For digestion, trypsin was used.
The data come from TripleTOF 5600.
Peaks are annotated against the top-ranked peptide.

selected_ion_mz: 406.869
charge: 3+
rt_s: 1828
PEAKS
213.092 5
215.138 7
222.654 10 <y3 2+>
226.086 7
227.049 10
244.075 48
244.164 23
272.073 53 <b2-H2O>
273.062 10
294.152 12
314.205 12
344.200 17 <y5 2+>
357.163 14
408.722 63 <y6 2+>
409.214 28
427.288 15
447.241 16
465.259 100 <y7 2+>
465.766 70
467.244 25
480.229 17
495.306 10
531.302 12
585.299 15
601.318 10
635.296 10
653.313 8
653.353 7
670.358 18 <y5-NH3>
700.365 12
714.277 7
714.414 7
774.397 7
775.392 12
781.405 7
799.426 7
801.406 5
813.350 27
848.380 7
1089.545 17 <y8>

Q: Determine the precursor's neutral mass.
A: Using (m/z − 1.00728) × 3, the mass is 1217.585 Da.

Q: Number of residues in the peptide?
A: Residues: 9.

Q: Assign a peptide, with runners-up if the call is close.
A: EC[+57.0215]IENEIRR
Assignment confidence: secure
Alternatives: nothing close

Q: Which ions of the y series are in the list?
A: y3, y5, y6, y7 and y8.